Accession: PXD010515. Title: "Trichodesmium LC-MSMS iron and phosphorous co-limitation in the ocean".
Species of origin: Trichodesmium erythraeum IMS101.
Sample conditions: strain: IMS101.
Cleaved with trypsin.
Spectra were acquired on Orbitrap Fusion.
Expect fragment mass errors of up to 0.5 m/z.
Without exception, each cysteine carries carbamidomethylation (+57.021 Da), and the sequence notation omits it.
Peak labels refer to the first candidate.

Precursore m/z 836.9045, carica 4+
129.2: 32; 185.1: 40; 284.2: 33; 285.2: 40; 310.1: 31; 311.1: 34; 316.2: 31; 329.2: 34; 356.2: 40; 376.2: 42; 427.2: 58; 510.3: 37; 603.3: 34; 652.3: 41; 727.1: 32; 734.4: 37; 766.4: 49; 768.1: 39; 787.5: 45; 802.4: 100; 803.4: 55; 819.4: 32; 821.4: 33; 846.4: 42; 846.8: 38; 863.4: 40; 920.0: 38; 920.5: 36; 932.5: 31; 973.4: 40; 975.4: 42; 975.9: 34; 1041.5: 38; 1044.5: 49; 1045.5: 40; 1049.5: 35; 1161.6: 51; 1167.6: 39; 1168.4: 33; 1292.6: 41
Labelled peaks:
y3 +NDK	376.2
y5 +YI	652.3
y8 +AHL	973.4
y10 +GH	1167.6
y14++	819.4
y16++ +NS	920.0
y27+++	1044.5
b3 +LTN	329.2
y10 M+1	1168.4
Peptide call: LTNFQFSPETVNQNSNINEGHAHLYINDK
Match probability: 0.90
PTMs: none
Molecular formula: C146H218N42O49
Calculated monoisotopic mass: 3343.5858 Da
Share of listed intensity explained: 21%
Backbone bonds with an ion: 8 of 28
Precursor neutral mass: 3343.589 Da